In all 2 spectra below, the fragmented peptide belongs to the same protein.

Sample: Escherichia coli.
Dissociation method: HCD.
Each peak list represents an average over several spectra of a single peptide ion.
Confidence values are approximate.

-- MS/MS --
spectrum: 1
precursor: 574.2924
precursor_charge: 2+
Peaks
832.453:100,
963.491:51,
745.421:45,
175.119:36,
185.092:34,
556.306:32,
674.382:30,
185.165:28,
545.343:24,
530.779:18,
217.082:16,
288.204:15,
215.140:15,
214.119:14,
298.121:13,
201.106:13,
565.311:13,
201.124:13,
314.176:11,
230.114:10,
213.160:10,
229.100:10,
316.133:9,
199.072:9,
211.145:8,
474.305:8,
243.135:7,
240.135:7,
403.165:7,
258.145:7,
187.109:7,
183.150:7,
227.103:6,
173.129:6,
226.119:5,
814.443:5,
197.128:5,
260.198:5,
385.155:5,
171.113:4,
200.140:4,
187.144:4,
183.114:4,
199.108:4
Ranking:
1. SPMSAEATVVR (99%)
Assigned peaks: 173.129 int(TV-28); 175.119 y1; 183.114 int(TV-18); 185.092 b2; 201.106 int(PM-28); 201.124 int(TV); 229.100 int(PM); 298.121 b3-18; 316.133 b3; 385.155 b4-18; 403.165 b4; 474.305 y4; 530.779 y10^2; 545.343 y5; 674.382 y6; 745.421 y7; 814.443 y8-18; 832.453 y8; 963.491 y9

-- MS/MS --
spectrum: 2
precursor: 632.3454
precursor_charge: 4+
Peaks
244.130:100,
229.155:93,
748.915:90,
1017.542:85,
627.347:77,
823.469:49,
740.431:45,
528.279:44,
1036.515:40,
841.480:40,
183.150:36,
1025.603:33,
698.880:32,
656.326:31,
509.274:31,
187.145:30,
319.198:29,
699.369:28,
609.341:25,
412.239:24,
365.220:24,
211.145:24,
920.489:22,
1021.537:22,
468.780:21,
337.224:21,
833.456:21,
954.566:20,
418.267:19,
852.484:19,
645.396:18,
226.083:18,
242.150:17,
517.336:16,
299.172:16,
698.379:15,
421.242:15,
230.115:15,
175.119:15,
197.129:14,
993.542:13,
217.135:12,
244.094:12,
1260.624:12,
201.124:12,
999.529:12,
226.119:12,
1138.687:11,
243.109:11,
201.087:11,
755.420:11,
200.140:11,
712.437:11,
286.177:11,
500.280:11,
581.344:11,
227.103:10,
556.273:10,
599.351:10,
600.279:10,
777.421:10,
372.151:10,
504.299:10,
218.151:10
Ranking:
1. RIEEVLTLALQNEPSGMQVVTAK (99%)
Assigned peaks: 200.140 y2-18; 201.124 y2-17; 218.151 y2; 226.083 int(NE-18); 227.103 int(EP); 242.150 int(LQ); 243.109 int(QN); 244.094 int(NE); 286.177 int(TLA); 319.198 y3; 372.151 int(QNE); 412.239 b7-18^2; 418.267 y4; 421.242 b7^2; 468.780 b8-18^2; 500.280 a4; 504.299 b9-18^2; 509.274 y10^2; 517.336 y5; 528.279 b4; 599.351 a5; 600.279 int(PSGMQV); 609.341 b5-18; 627.347 b5; 645.396 y6; 712.437 a6; 740.431 b6; 755.420 b13^2; 823.469 b7-18; 833.456 y8; 841.480 b7; 920.489 y9; 954.566 b8; 999.529 y10-18; 1017.542 y10; 1025.603 b9; 1138.687 b10; 1260.624 y12

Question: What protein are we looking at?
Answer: Lon protease (lon, P0A9M0).

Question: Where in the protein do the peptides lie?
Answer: SPMSAEATVVR (282-292), RIEEVLTLALQNEPSGMQVVTAK (762-784).

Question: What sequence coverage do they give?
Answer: Of the 784 residues in the protein, the peptides cover 34, or 4%.